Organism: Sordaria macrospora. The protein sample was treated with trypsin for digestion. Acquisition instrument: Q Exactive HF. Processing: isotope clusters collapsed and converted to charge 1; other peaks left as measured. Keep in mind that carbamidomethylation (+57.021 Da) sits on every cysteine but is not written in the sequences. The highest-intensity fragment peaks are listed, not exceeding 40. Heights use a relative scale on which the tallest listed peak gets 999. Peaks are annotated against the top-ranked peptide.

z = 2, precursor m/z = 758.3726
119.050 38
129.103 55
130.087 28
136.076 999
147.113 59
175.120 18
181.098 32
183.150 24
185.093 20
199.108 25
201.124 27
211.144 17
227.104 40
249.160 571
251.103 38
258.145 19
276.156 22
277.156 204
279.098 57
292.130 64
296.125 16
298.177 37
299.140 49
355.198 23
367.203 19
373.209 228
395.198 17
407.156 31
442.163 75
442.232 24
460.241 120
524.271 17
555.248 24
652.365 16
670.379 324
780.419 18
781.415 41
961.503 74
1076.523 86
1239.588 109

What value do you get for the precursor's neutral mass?
Applying (m/z − 1.00728) × 2 yields 1514.731 Da.

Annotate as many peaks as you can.
y1 147.113, y2 276.156, y3 373.209, y4 460.241, y6 670.379, y8 961.503, y9 1076.523, y10 1239.588, b2 277.156, b4 555.248, y1-18 129.103, y1-17 130.087, y2-18 258.145, y3-18 355.198, y4-18 442.232, y6-18 652.365, y7-17 781.415, a2 249.160, int PL-28 183.150, int SP 185.093, int PE-28 199.108, int LS 201.124, int PL 211.144, int PE 227.104, int YD-28 251.103, int YD 279.098, int YQ 292.130, int PLS 298.177, int DYQ 407.156, int YYD 442.163, int PLSPE 524.271, Y immonium 136.076

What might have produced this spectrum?
LYYDYQPLSPEK [very high, 99%]

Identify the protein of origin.
Formate dehydrogenase (SMACR_02657, A0A8S9A2M9), residues 266 to 277.